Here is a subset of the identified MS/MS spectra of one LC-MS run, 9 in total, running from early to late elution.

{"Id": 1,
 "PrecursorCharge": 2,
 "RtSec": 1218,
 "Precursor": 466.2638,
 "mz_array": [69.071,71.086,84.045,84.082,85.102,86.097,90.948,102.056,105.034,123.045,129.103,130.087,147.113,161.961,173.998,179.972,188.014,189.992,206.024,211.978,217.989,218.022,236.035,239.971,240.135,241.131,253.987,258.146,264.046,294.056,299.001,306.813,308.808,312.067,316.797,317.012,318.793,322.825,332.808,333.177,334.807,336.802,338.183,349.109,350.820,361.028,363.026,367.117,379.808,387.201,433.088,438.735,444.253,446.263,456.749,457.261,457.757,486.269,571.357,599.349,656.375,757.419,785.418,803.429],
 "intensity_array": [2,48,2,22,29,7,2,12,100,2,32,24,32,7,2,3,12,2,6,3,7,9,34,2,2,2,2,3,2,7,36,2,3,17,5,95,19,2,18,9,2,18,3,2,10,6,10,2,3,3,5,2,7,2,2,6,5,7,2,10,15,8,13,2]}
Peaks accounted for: 147.113 -> y1 +K, 333.177 -> y3 +GE, 446.263 -> y4 +L, 387.201 -> b3 +TRE, 486.269 -> b4 +V, 599.349 -> b5 +L, 656.375 -> b6 +G, 785.418 -> b7 +E, 129.103 -> y1-18, 130.087 -> y1-17, 258.146 -> y2-18, 241.131 -> b2-17, 571.357 -> a5, 757.419 -> a7, 457.261 -> precursor-18^2+, 457.757 -> precursor-17^2+, 84.045 -> immonium E-18, 84.082 -> immonium K-17, 86.097 -> immonium L/I, 102.056 -> immonium E
Potential peptides:
1. TREVLGEK (prob. 99%)

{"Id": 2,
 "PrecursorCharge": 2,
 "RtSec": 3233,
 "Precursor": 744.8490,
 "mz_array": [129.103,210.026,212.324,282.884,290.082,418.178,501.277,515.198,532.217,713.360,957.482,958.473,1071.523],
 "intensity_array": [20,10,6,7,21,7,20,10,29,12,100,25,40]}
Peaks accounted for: 501.277 -> y4, 713.360 -> y6 +PD, 957.482 -> y8 +PF, 1071.523 -> y9 +N, 290.082 -> b2 +C[Carbamidomethyl]E, 418.178 -> b3 +K, 532.217 -> b4 +N, 515.198 -> b4-17
Potential peptides:
1. C[Carbamidomethyl]EKNPFPDTQPR (prob. 90%)

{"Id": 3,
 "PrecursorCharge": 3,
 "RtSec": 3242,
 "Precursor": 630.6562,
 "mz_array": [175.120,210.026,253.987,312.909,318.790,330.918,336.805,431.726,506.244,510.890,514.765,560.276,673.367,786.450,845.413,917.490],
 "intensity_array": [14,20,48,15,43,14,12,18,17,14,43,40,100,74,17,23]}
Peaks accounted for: 175.120 -> y1 +R, 560.276 -> y4 +QQE, 673.367 -> y5 +L, 786.450 -> y6 +L, 917.490 -> y7 +M, 845.413 -> b7, 514.765 -> y8-17^2+
Potential peptides:
1. TSKRDEQQMLLQQER (prob. 90%)

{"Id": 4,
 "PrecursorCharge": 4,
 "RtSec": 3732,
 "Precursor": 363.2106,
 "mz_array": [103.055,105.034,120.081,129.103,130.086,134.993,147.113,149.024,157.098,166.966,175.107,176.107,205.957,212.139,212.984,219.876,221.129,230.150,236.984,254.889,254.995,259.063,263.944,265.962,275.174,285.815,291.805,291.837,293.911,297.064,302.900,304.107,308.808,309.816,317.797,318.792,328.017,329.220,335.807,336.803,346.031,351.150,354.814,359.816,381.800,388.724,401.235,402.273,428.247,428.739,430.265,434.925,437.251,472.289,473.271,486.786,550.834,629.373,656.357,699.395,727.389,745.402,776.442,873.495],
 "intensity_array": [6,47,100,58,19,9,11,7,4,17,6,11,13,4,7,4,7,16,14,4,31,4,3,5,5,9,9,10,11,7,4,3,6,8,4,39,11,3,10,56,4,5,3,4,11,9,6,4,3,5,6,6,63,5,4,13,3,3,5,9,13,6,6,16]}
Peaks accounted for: 147.113 -> y1 +K, 275.174 -> y3 +GA, 473.271 -> y5 +PT, 629.373 -> y6 +R, 776.442 -> y7 +F, 388.724 -> y7^2+, 873.495 -> y8 +P, 437.251 -> y8^2+, 291.837 -> y8^3+, 486.786 -> y9^2+ +V, 550.834 -> y10^2+ +K, 434.925 -> y12^3+ +TT, 129.103 -> y1-18, 130.086 -> y1-17, 428.247 -> y8-18^2+, 428.739 -> y8-17^2+, 221.129 -> a2, 329.220 -> internal TKV, 430.265 -> internal TTKV, 472.289 -> internal KVPF, 656.357 -> internal PFRPTG, 120.081 -> immonium F
Potential peptides:
1. FTTKVPFRPTGAK (prob. 99%)
Protein: 40S ribosomal protein S26 (Tc00.1047053503801.20, Q4CYE4)

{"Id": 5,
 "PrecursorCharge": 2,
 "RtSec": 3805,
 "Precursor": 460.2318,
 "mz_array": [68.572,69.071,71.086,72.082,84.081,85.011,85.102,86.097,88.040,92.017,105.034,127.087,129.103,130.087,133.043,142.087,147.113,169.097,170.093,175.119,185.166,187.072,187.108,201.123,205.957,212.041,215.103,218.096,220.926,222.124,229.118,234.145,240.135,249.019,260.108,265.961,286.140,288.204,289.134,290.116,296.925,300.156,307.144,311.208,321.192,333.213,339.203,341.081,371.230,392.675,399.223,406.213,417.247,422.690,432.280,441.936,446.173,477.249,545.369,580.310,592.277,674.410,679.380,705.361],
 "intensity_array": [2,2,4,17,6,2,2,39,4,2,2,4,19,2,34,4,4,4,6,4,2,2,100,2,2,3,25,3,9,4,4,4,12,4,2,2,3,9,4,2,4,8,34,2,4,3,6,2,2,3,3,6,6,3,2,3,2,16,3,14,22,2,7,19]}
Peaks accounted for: 147.113 -> y1 +K, 307.144 -> y2 +C[Carbamidomethyl], 406.213 -> y3 +V, 477.249 -> y4 +A, 592.277 -> y5 +D, 705.361 -> y6 +I, 215.103 -> b2 +DV, 129.103 -> y1-18, 130.087 -> y1-17, 289.134 -> y2-18, 290.116 -> y2-17, 88.040 -> a1, 187.108 -> a2, 187.072 -> internal DA, 201.123 -> internal ID-28, 229.118 -> internal ID, 260.108 -> internal VC[Carbamidomethyl], 286.140 -> internal DAV, 300.156 -> internal IDA, 399.223 -> internal VIDA, 446.173 -> internal DAVC[Carbamidomethyl], 72.082 -> immonium V, 84.081 -> immonium K-17, 86.097 -> immonium L/I, 133.043 -> immonium C(cam)
Potential peptides:
1. DVIDAVC[Carbamidomethyl]K (prob. 99%)

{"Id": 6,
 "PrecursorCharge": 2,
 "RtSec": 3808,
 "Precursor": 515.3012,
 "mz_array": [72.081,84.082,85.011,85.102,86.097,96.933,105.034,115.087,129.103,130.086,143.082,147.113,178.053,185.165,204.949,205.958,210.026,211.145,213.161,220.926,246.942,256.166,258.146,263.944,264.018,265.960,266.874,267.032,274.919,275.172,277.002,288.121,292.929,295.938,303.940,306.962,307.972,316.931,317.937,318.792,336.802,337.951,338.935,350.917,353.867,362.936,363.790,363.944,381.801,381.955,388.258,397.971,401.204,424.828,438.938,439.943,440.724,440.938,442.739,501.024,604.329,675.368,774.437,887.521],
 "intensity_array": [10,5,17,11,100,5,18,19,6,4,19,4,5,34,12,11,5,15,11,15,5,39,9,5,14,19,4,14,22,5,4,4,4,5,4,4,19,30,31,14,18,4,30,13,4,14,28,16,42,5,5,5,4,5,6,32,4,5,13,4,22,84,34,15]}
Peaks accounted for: 147.113 -> y1 +K, 275.172 -> y2 +Q, 388.258 -> y3 +L, 604.329 -> y5 +SE, 675.368 -> y6 +A, 774.437 -> y7 +V, 887.521 -> y8 +L, 143.082 -> b2 +AA, 256.166 -> b3 +L, 129.103 -> y1-18, 130.086 -> y1-17, 258.146 -> y2-17, 115.087 -> a2, 288.121 -> internal ASE, 401.204 -> internal ASEL, 72.081 -> immonium V, 84.082 -> immonium K-17, 86.097 -> immonium L/I
Potential peptides:
1. AALVASELQK (prob. 99%)

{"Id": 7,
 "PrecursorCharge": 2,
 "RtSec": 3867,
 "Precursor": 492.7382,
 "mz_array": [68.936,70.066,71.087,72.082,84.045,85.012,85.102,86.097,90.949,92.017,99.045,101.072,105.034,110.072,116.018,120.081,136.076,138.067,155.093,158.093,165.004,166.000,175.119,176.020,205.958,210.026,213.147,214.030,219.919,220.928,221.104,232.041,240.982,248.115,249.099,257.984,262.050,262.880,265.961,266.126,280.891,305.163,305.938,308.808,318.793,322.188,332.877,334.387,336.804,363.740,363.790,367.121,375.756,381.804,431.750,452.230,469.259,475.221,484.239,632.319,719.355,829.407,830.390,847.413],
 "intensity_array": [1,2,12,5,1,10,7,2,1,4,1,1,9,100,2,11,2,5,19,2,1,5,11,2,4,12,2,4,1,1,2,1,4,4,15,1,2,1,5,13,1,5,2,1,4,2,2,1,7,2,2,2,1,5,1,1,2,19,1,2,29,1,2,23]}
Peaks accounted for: 175.119 -> y1 +R, 322.188 -> y2 +F, 469.259 -> y3 +F, 632.319 -> y4 +Y, 719.355 -> y5 +S, 847.413 -> y6 +Q, 266.126 -> b2 +HQ, 158.093 -> y1-17, 305.163 -> y2-17, 452.230 -> y3-17, 829.407 -> y6-18, 830.390 -> y6-17, 248.115 -> b2-18, 249.099 -> b2-17, 84.045 -> immonium Q-17, 101.072 -> immonium Q, 110.072 -> immonium H, 120.081 -> immonium F, 136.076 -> immonium Y
Potential peptides:
1. HQSYFFR (prob. 99%)

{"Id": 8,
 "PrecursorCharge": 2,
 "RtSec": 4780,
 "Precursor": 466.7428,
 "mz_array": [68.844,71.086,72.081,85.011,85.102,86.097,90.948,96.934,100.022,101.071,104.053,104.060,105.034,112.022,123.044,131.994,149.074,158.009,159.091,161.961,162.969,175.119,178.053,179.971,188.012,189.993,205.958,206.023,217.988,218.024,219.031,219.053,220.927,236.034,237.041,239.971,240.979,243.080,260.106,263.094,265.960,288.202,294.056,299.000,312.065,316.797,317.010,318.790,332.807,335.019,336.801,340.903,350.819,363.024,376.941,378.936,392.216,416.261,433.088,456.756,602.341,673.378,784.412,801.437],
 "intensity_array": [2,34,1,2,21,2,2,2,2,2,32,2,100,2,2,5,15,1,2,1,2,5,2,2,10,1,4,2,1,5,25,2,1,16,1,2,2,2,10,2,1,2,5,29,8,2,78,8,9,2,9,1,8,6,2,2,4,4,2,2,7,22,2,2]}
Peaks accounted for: 175.119 -> y1 +R, 288.202 -> y2 +L, 416.261 -> y3 +Q, 602.341 -> y4 +W, 673.378 -> y5 +A, 801.437 -> y6 +Q, 260.106 -> b2 +MQ, 784.412 -> y6-17, 243.080 -> b2-17, 86.097 -> immonium L/I, 101.071 -> immonium Q, 104.053 -> immonium M, 159.091 -> immonium W
Potential peptides:
1. MQAWQLR (prob. 99%)

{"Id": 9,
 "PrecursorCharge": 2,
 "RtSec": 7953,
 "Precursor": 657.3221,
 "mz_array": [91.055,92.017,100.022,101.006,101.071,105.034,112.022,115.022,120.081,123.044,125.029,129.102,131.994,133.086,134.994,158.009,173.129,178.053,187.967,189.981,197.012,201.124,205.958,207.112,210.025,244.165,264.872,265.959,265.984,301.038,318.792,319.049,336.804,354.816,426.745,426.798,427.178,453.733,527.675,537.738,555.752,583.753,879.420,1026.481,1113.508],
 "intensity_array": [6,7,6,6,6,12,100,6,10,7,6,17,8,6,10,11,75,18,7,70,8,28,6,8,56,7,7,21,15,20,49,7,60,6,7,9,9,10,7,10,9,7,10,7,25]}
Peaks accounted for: 244.165 -> y2 +PK, 879.420 -> y7, 1026.481 -> y8 +F, 1113.508 -> y9 +S, 201.124 -> b2 +TV, 129.102 -> y1-18, 173.129 -> a2, 120.081 -> immonium F
Potential peptides:
1. TVSFGFMWNPK (prob. 90%)

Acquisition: Species listed for the study: Leishmania tarentolae and Trypanosoma cruzi strain CL Brener. Proteolysis: trypsin. The data come from Q Exactive.